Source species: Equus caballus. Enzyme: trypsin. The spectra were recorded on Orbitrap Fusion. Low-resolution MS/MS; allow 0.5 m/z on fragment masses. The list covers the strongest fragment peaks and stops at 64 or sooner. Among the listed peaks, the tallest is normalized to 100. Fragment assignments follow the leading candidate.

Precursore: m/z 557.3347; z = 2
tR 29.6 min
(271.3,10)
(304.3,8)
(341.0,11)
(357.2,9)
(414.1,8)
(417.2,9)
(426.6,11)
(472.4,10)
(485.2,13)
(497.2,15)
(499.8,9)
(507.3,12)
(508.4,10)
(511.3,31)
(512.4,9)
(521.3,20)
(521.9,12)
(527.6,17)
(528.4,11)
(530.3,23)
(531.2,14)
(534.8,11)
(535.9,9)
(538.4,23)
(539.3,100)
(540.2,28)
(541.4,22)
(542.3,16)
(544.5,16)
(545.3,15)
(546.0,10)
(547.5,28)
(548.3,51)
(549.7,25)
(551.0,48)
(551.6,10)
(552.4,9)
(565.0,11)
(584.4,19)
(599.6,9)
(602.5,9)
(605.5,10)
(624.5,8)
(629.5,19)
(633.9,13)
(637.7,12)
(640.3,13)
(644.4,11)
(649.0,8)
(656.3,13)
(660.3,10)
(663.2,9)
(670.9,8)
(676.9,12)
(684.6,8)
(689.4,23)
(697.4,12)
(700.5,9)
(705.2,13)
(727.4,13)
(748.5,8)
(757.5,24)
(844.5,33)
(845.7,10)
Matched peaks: 304.3 y(2) +ER, 417.2 y(3) +L, 530.3 y(4) +L, 629.5 y(5) +V, 700.5 y(6) +A, 757.5 y(7) +G, 844.5 y(8) +S, 472.4 y(9)^2 +V, 357.2 b(4), 584.4 b(7) +GAV, 697.4 b(8) +L, 548.3 p-H2O^2
Proposed peptide: LGVSGAVLLER, probability 0.99
PTMs: none
Molecular formula: C49H88N14O15
Calculated monoisotopic mass: 1112.6554 Da
Precursor error: -0.5 ppm
Bond coverage: 8 of 10
Species: Equus caballus
Precursor neutral mass: 1112.655 Da